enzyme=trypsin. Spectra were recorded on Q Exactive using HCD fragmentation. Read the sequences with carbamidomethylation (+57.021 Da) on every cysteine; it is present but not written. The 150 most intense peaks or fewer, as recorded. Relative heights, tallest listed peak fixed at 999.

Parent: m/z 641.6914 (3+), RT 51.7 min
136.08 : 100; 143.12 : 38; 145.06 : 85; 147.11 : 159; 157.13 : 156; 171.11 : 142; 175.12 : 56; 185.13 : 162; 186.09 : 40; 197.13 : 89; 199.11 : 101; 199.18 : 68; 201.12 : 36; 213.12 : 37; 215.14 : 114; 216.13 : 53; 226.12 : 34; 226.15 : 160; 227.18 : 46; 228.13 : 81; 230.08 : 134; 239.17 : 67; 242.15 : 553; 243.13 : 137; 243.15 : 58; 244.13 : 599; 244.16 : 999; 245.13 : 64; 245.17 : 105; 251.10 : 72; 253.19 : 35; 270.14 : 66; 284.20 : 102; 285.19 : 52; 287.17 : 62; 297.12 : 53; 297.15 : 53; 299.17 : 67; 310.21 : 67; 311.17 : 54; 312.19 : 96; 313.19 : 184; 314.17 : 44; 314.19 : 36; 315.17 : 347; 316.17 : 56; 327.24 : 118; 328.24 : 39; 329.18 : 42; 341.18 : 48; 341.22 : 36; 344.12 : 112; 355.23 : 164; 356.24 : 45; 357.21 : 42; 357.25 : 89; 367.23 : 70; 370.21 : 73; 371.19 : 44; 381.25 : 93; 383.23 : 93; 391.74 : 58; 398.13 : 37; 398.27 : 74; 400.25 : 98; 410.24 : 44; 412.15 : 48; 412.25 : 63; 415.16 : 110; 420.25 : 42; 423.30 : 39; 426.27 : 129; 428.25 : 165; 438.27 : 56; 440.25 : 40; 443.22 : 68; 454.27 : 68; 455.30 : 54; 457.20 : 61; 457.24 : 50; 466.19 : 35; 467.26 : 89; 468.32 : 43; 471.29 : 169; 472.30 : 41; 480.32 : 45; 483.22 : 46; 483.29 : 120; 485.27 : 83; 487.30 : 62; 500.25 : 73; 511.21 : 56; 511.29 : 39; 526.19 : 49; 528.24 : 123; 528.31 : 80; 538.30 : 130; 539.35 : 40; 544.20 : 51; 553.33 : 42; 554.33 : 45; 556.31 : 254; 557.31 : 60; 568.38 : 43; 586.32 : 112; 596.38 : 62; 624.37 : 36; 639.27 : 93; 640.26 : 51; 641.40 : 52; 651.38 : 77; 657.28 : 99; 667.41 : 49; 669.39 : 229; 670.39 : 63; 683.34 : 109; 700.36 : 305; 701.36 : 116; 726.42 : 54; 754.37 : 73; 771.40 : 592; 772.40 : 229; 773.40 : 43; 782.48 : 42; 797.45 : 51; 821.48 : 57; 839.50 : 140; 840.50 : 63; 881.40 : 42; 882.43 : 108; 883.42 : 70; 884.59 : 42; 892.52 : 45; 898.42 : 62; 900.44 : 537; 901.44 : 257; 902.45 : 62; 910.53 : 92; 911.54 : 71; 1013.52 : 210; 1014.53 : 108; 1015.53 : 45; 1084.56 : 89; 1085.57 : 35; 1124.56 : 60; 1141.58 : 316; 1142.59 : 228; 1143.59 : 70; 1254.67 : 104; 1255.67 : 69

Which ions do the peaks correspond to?
b5: 556.31
b6: 669.39
y1: 147.11
b2: 171.11
b8: 839.50
b5-18: 538.30
y11: 1254.67
y3^2+: 199.11
immonium Y: 136.08
y9: 1084.56
y8^2+: 485.27
a5: 528.31
b6-18: 651.38
y11 isotope: 1255.67
b5-17^2+: 270.14
b6 isotope: 670.39
b8 isotope: 840.50
b5 isotope: 557.31
b8-18: 821.48
b7: 726.42
y2-18: 216.13
a6: 641.40
b8^2+: 420.25
a2: 143.12
y9 isotope: 1085.57

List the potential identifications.
GIVER[Deamidated]IGLDKPFLSYSK [0.85]

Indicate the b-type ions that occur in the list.
b2, b5, b6, b7 and b8.

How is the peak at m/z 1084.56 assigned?
mz=1084.56; ion=y9; description=the last 9 residues (DKPFLSYSK), charge 1+

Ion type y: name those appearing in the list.
y1, y3, y8, y9 and y11.